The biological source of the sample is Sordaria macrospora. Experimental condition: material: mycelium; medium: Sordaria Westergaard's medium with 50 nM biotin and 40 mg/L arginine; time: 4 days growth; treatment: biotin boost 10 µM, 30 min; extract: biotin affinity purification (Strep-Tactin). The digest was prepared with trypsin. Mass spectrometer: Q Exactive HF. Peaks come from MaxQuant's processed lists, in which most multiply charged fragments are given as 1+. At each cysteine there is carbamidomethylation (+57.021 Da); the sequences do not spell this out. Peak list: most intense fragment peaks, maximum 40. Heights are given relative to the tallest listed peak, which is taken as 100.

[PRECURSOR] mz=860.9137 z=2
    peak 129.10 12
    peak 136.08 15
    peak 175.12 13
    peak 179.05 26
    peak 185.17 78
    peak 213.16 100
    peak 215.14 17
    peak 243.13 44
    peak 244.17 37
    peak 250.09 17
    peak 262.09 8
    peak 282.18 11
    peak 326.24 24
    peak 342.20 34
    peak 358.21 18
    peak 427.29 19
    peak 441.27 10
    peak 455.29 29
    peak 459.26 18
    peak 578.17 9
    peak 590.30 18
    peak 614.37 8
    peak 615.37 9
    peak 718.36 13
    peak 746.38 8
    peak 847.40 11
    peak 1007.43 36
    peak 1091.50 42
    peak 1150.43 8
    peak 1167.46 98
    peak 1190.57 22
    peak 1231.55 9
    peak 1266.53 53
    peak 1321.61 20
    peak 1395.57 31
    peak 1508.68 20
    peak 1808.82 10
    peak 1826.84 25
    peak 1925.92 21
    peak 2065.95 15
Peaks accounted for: 244.17 y2 +PK; 358.21 y3 +N; 459.26 y4 +T; 590.30 y5 +M; 718.36 y6 +Q; 847.40 y7 +E; 1007.43 y8 +C; 1167.46 y9 +C; 1266.53 y10 +V; 1395.57 y11 +E; 213.16 b2 +IV; 326.24 b3 +L; 455.29 b4 +E; 129.10 y1-H2O; 1150.43 y9-NH3; 185.17 a2; 427.29 a4; 215.14 internal LE-CO; 243.13 internal LE; 342.20 internal VLE; 441.27 internal VLEV; 578.17 internal CCEQ
Best candidate: IVLEVCCEQMTNPK
Assignment confidence: 99%
Modified residues: only the fixed ones | Molecular formula: C71H121N19O24S3 | Matched intensity: 71% | Cleavages seen: 11 of 13 | Neutral mass: 1719.813 Da | Order not fixed by the main ion series: I1-V2, P13-K14